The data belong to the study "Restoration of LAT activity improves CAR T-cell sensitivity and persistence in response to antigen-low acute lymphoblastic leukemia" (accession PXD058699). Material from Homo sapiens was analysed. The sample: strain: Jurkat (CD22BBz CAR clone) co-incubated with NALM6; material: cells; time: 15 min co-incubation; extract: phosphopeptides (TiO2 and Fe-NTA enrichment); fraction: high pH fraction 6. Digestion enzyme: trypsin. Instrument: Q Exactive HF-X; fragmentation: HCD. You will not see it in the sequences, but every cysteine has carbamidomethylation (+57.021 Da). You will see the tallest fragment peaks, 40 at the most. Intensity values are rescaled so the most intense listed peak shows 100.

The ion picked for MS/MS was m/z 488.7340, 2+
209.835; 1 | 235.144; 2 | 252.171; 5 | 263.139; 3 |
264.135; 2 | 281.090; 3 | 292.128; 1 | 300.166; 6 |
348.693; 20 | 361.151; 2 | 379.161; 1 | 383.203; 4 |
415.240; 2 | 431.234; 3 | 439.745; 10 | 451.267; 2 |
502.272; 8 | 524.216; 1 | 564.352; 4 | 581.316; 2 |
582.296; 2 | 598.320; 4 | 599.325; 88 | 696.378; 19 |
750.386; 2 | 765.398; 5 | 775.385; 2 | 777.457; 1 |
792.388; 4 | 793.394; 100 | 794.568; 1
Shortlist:
#1 IS(+79.97)PPSYAR(+6.02) (99%)
Molecular formula: C34[13C]6H64N11O15P; Monoisotopic mass: 975.4522 Da; Mass error: +1.2 ppm; Explained intensity: 54%; Protein: CLK4-associating serine/arginine rich protein (CLASRP, Q8N2M8); Taxon: Homo sapiens; Measured neutral mass: 975.453 Da; Stretches of unproven order: I1-S2, Y6-R8
Matched peaks: 281.090 -> b2+; 300.166 -> y5++; 348.693 -> y6++; 383.203 -> y7-H3PO4++; 415.240 -> y3+; 439.745 -> precursor-H3PO4++; 502.272 -> y4+; 581.316 -> y5-H2O+; 582.296 -> y5-NH3+; 599.325 -> y5+; 696.378 -> y6+; 765.398 -> y7-H3PO4+